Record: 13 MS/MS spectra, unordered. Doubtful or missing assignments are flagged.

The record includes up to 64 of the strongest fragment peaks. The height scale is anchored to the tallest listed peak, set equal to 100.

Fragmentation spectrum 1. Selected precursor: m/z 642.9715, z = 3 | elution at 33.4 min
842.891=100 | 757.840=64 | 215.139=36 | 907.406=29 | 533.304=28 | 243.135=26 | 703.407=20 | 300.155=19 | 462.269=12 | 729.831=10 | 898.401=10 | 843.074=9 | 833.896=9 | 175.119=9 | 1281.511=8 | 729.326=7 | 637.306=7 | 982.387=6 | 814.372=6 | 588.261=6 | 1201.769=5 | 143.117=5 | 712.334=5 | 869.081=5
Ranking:
* LEGLGSSEADQDGLASTVR with a sodium ion in place of a proton (+21.982 Da) (unlocalised) [0.90]
Precursor neutral mass: 1925.893 Da
Explained peaks:
175.119  y1
462.269  y4
533.304  y5
703.407  y7
729.326  y14 2+
757.840  y15 2+
814.372  y16 2+
842.891  y17 2+
907.406  y18 2+
243.135  b2
300.155  b3
1281.511  b13
833.896  y17-H2O 2+
898.401  y18-H2O 2+
215.139  a2
637.306  p-NH3 3+
729.831  y14 2+ iso1

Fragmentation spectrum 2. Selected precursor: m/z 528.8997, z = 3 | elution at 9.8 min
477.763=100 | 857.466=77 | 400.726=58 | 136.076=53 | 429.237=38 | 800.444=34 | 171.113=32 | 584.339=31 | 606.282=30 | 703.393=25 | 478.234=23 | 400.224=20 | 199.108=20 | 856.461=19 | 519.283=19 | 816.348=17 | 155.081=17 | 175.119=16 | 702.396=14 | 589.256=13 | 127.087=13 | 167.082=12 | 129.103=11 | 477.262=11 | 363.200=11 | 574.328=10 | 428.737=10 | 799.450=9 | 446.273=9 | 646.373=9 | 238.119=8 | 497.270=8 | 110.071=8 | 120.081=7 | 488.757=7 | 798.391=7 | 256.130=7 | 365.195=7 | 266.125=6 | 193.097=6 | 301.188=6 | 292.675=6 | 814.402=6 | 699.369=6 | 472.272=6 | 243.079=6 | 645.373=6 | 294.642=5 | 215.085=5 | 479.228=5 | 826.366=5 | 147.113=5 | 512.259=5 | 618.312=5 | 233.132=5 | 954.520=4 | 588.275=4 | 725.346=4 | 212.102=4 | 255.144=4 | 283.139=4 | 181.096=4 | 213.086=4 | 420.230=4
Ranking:
* GAHVFSC(+57.02)GYQN(+0.98)STR [0.98]
PTMs: carbamidomethylation on C7 and deamidation on N11
Monoisotopic mass: 1583.6787 Da
Precursor mass error: -0.9 ppm
Bonds covered: 9 of 13
Precursor neutral mass: 1583.677 Da
Explained peaks:
175.119  y1
363.200  y3
478.234  y4
606.282  y5
826.366  y7
266.125  b3
365.195  b4
512.259  b5
816.348  b8
588.275  y5-H2O
589.256  y5-NH3
294.642  y5-H2O 2+
110.071  imm. H
120.081  imm. F
136.076  imm. Y

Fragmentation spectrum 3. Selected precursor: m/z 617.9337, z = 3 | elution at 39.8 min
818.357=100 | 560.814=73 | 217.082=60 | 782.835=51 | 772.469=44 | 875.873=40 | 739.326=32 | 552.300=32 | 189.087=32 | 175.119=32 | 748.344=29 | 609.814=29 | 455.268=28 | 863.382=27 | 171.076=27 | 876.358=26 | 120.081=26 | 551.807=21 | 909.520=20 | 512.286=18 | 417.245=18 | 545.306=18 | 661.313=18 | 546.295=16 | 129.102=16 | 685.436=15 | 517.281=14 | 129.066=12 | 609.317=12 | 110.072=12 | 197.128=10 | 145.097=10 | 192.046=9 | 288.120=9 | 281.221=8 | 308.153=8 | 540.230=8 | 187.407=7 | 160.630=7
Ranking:
* TDASSASSFLDSDELER + a sodium ion in place of a proton (+21.982 Da) (site open) [0.90]
Precursor neutral mass: 1850.779 Da
Explained peaks:
175.119  y1
417.245  y3
546.295  y4
661.313  y5
748.344  y6
739.326  y13 2+
782.835  y14 2+
818.357  y15 2+
875.873  y16 2+
217.082  b2
288.120  b3
189.087  a2
120.081  imm. F

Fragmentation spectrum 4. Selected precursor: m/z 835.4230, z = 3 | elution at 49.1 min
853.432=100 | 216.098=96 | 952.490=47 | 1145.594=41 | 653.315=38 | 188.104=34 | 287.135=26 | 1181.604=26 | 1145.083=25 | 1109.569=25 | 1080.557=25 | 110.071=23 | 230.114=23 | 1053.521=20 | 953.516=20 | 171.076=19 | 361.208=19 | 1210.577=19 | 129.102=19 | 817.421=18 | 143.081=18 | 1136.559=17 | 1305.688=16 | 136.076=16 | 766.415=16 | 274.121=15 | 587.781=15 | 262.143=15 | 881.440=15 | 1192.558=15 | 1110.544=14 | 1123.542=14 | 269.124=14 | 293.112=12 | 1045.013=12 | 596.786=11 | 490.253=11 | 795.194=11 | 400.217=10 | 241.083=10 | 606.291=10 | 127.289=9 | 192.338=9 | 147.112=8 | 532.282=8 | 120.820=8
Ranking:
* NTALETLHQN(+0.98)SITQVSIYEVDK [0.80]
* NTALETLHQ(+0.98)NSITQVSIYEVDK [0.15]
Precursor neutral mass: 2503.247 Da
Explained peaks (top candidate):
147.112  y1
262.143  y2
361.208  y3
490.253  y4
653.315  y5
853.432  y7
952.490  y8
1080.557  y9
1181.604  y10
881.440  y15 2+
1109.569  y19 2+
1145.083  y20 2+
216.098  b2
287.135  b3
400.217  b4
1123.542  b10
1210.577  b11
129.102  y1-H2O
1136.559  y20-NH3 2+
269.124  b3-H2O
1192.558  b11-H2O
596.786  b11-H2O 2+
817.421  b15-H2O 2+
188.104  a2
230.114  internal-TQ
293.112  internal-YE
110.071  imm. H
136.076  imm. Y
1145.594  y20 2+ iso1

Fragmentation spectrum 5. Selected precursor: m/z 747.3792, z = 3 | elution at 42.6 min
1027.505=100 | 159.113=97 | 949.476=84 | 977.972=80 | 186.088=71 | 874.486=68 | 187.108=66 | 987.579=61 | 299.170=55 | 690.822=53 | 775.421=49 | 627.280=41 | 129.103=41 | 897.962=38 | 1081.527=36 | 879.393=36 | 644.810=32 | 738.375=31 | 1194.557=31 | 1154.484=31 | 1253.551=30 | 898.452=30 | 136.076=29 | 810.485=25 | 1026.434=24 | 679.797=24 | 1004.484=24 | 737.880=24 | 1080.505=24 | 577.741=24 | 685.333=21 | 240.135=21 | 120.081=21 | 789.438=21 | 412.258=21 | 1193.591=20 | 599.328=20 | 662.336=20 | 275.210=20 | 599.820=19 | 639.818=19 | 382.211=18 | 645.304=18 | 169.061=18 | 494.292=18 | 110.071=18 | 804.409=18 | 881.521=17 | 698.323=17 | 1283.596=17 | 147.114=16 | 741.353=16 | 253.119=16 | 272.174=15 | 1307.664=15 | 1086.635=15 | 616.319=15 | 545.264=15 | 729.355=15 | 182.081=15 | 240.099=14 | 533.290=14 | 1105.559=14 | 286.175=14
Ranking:
* SVVC(+57.02)SDVEQQVIVIEEEKK and a sodium ion in place of a proton (+21.982 Da), position not fixed by the fragments [0.90]
Precursor neutral mass: 2239.116 Da
Explained peaks:
147.114  y1
275.210  y2
533.290  y4
662.336  y5
775.421  y6
874.486  y7
987.579  y8
494.292  y8 2+
1086.635  y9
897.962  y15 2+
977.972  y16 2+
1027.505  y17 2+
187.108  b2
286.175  b3
1026.434  b9
1154.484  b10
1253.551  b11
129.103  y1-H2O
645.304  y5-NH3
159.113  a2

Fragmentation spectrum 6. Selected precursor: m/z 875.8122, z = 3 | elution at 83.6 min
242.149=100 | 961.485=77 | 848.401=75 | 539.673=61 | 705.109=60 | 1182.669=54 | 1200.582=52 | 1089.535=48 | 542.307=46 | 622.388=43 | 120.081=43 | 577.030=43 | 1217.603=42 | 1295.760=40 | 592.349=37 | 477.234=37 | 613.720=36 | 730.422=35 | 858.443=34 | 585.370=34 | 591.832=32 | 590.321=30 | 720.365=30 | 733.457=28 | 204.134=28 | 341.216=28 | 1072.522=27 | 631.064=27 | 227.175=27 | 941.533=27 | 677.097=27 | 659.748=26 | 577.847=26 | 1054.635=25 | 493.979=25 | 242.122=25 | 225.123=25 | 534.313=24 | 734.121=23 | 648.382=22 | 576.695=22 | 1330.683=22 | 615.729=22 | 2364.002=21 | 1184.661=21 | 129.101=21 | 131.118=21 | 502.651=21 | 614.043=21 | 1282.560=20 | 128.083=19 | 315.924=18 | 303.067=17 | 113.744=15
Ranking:
* IQVLTDK(+57.02)IDVLLQQIEELGSEGK [0.25]
* IQVLTD(+57.02)KIDVLLQQIEELGSEGK [0.25]
* IQVLTDKID(+57.02)VLLQQIEELGSEGK [0.25]
Precursor neutral mass: 2624.415 Da
Explained peaks (top candidate):
204.134  y2
477.234  y5
590.321  y6
848.401  y8
961.485  y9
1089.535  y10
1217.603  y11
1330.683  y12
242.149  b2
341.216  b3
542.307  b9 2+
1182.669  b10
591.832  b10 2+
1295.760  b11
648.382  b11 2+
129.101  y1-H2O
1072.522  y10-NH3
1200.582  y11-NH3
225.123  b2-NH3
227.175  internal-LL

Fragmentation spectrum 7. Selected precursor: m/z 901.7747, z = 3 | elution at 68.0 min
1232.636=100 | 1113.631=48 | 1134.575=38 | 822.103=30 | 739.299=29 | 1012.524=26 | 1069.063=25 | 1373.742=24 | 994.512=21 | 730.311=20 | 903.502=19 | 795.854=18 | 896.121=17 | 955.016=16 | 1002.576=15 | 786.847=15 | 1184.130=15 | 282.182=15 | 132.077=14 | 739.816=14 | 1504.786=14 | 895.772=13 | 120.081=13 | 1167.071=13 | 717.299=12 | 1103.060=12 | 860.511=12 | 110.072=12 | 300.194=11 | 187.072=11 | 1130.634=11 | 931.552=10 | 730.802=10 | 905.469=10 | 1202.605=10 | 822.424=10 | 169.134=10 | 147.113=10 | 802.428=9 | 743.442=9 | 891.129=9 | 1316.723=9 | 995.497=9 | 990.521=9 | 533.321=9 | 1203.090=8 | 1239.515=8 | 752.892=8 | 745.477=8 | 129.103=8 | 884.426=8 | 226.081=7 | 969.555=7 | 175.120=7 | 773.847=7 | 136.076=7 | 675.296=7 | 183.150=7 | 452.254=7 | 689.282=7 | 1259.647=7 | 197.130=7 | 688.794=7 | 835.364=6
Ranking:
* EGLAESEPMIC(+57.02)HTLPLPEGFQVVK, carrying a sodium ion in place of a proton (+21.982 Da) at an undetermined site [0.40]
Precursor neutral mass: 2702.302 Da
Explained peaks:
147.113  y1
903.502  y8
452.254  y8 2+
1113.631  y10
1167.071  y20 2+
1202.605  y21 2+
187.072  b2
1239.515  b11
688.794  b12 2+
739.299  b13 2+
795.854  b14 2+
129.103  y1-H2O
730.311  b13-H2O 2+
786.847  b14-H2O 2+
835.364  b15-H2O 2+
895.772  p-H2O 3+
896.121  p-NH3 3+
110.072  imm. H
120.081  imm. F

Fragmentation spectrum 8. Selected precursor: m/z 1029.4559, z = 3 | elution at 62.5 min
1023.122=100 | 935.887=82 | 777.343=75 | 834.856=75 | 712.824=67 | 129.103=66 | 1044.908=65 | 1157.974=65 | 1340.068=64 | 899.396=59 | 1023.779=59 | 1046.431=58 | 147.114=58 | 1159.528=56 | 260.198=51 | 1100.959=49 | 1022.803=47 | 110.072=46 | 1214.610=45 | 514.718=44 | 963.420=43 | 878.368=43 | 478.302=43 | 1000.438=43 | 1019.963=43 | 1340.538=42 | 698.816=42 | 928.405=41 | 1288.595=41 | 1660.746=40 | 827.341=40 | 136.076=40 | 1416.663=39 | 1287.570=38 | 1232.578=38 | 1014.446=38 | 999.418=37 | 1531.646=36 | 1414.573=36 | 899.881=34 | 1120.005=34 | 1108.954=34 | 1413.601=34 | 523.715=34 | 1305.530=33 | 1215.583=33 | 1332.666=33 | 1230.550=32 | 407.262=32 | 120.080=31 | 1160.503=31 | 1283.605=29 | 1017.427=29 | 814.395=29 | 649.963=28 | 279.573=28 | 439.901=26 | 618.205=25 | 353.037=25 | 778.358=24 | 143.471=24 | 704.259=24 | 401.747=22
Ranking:
* MTEEEVETVLAGHEDSN(+0.98)GC(+57.02)INYEAFLK [0.80]
* MTEEEVETVLAGHEDSNGC(+57.02)IN(+0.98)YEAFLK [0.15]
Precursor neutral mass: 3085.346 Da
Explained peaks (top candidate):
147.114  y1
260.198  y2
407.262  y3
478.302  y4
1214.610  y10
1416.663  y12
1531.646  y13
1660.746  y14
899.396  y15 2+
963.420  y17 2+
1019.963  y18 2+
1120.005  y20 2+
1232.578  b11
778.358  b14 2+
1340.538  b24 2+
129.103  y1-H2O
1023.779  p-NH3 3+
110.072  imm. H
120.080  imm. F
136.076  imm. Y

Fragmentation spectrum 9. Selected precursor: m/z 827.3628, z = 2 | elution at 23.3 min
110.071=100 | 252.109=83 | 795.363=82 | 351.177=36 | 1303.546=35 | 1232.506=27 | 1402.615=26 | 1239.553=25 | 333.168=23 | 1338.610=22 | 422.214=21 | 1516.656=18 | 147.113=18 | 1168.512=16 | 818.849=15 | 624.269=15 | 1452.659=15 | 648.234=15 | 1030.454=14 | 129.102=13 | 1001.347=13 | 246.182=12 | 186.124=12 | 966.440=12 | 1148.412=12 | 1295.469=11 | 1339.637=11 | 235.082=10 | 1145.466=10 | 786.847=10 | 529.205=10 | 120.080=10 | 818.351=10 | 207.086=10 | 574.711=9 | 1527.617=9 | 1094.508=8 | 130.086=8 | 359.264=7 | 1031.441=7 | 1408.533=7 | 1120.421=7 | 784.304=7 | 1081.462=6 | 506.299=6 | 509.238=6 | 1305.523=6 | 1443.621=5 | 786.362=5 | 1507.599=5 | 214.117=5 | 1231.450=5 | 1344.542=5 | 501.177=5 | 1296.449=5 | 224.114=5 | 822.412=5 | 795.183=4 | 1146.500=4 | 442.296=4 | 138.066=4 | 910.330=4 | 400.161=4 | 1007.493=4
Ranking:
* SEDELNRWDSQM(+15.99)K [0.30]
Precursor neutral mass: 1652.711 Da
Explained peaks:
147.113  y1
422.214  y3
509.238  y4
624.269  y5
966.440  y7
1030.454  b8
1145.466  b9
1232.506  b10
1507.599  b12
129.102  y1-H2O
130.086  y1-NH3
795.363  p-CH4SO 2+
818.351  p-H2O 2+
818.849  p-NH3 2+

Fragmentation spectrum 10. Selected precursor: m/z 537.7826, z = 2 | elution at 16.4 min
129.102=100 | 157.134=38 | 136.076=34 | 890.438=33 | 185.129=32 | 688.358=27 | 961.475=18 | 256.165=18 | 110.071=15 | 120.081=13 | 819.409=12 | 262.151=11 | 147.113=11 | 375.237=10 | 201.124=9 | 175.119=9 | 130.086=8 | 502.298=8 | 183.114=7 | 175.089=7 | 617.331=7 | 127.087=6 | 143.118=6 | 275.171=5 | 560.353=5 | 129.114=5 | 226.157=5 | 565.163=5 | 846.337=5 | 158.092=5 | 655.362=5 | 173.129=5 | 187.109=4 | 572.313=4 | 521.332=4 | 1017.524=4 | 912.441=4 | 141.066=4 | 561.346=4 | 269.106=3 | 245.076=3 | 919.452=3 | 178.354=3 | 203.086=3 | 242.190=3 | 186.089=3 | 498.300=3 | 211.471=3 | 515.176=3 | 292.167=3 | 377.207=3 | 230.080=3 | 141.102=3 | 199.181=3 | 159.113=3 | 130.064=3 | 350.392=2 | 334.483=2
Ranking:
* LAAMAN(+0.98)NLQK [0.95]
PTMs: deamidation on N6
Monoisotopic mass: 1073.5539 Da
Precursor mass error: -3.1 ppm
Bonds covered: 8 of 9
Precursor neutral mass: 1073.551 Da
Explained peaks:
147.113  y1
275.171  y2
502.298  y4
617.331  y5
688.358  y6
819.409  y7
890.438  y8
961.475  y9
185.129  b2
256.165  b3
129.102  y1-H2O
130.086  y1-NH3
157.134  a2

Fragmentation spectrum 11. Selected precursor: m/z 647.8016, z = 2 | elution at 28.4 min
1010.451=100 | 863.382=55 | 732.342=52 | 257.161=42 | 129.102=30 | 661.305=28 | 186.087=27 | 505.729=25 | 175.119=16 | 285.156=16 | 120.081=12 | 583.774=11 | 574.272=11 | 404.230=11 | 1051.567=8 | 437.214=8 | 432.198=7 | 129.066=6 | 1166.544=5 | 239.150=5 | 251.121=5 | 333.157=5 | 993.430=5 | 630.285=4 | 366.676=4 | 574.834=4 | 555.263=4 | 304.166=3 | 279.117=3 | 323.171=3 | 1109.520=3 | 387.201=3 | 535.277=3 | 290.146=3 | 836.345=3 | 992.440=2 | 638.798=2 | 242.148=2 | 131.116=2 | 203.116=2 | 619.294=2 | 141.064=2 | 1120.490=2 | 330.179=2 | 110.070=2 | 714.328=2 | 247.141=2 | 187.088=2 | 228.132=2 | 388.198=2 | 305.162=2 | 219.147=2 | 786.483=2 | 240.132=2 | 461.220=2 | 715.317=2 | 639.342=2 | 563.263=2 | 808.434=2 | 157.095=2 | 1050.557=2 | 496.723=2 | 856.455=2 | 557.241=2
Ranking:
* GAGVFMASHFDR [0.99]
PTMs: none
Monoisotopic mass: 1293.5924 Da
Precursor mass error: -2.9 ppm
Bonds covered: 11 of 11
Precursor neutral mass: 1293.589 Da
Explained peaks:
175.119  y1
290.146  y2
437.214  y3
574.272  y4
661.305  y5
732.342  y6
366.676  y6 2+
863.382  y7
432.198  y7 2+
1010.451  y8
505.729  y8 2+
1109.520  y9
555.263  y9 2+
1166.544  y10
583.774  y10 2+
619.294  y11 2+
129.066  b2
186.087  b3
285.156  b4
563.263  b6
1120.490  b11
557.241  y4-NH3
714.328  y6-H2O
715.317  y6-NH3
992.440  y8-H2O
993.430  y8-NH3
496.723  y8-H2O 2+
257.161  a4
638.798  p-H2O 2+
129.102  internal-GV-CO
157.095  internal-GV
251.121  internal-FM-CO
279.117  internal-FM
304.166  internal-GVF
110.070  imm. H
120.081  imm. F
187.088  b3 iso1

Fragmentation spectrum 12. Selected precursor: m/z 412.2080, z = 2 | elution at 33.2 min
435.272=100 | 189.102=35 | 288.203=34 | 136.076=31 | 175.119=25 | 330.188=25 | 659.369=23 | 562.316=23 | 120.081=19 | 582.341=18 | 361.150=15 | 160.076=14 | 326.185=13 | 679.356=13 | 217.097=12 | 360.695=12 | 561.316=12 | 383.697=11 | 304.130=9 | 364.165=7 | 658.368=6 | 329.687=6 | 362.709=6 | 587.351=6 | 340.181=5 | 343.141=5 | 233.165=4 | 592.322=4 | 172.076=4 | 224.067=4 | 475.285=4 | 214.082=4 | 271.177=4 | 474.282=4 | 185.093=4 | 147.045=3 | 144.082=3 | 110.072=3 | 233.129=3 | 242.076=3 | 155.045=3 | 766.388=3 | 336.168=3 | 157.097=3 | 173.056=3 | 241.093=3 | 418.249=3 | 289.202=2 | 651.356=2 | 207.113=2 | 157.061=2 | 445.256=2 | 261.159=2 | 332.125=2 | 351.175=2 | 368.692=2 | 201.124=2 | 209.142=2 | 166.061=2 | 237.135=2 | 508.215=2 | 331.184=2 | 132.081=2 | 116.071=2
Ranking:
* GDS(-18.01)FFIR [0.85]
* GD(-18.01)SFFIR [0.05]
PTMs: dehydration on S3
Monoisotopic mass: 822.4024 Da
Precursor mass error: -1.2 ppm
Bonds covered: 6 of 6
Precursor neutral mass: 822.401 Da
Explained peaks (top candidate):
175.119  y1
288.203  y2
435.272  y3
582.341  y4
651.356  y5
326.185  y5 2+
766.388  y6
383.697  y6 2+
173.056  b2
242.076  b3
271.177  y2-NH3
418.249  y3-NH3
155.045  b2-H2O
224.067  b3-H2O
214.082  a3
189.102  internal-S(-18.01)F-CO
217.097  internal-S(-18.01)F
233.165  internal-FI-CO
261.159  internal-FI
332.125  internal-DS(-18.01)F
364.165  internal-S(-18.01)FF
120.081  imm. F

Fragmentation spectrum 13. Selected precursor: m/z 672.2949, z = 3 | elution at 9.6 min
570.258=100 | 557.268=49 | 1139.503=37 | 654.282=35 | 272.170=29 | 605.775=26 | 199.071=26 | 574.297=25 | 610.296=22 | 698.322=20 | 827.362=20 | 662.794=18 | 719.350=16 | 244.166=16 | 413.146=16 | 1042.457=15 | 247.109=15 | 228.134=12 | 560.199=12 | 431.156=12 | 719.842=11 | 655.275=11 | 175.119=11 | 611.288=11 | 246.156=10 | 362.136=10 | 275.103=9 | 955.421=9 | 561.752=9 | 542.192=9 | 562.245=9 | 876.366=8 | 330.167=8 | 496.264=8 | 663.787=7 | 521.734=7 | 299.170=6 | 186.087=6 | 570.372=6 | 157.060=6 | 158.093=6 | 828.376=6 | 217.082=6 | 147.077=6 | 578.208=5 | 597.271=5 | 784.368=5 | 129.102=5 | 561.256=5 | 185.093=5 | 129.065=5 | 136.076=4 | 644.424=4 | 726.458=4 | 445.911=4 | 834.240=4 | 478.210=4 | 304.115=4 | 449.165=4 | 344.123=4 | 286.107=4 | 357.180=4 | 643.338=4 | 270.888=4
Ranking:
* (-18.01)-EYSSELNAPSQESDSHPR [0.75]
Precursor neutral mass: 2013.863 Da
Explained peaks:
175.119  y1
272.170  y2
496.264  y4
611.288  y5
698.322  y6
827.362  y7
955.421  y8
478.210  y8 2+
1042.457  y9
521.734  y9 2+
1139.503  y10
570.258  y10 2+
605.775  y11 2+
662.794  y12 2+
719.350  y13 2+
275.103  b2
362.136  b3
449.165  b4
578.208  b5
876.366  b8
158.093  y1-NH3
561.256  y10-H2O 2+
561.752  y10-NH3 2+
597.271  y11-NH3 2+
654.282  y12-NH3 2+
344.123  b3-H2O
431.156  b4-H2O
560.199  b5-H2O
247.109  a2
185.093  internal-PS
186.087  internal-NA
199.071  internal-SE-H2O
217.082  internal-SE
228.134  internal-LN
299.170  internal-LNA
304.115  internal-SSE
330.167  internal-SEL
136.076  imm. Y

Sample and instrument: The biological source of the sample is Homo sapiens. Digestion of the proteins employed trypsin. Mass spectrometer Q Exactive Plus, fragmentation HCD.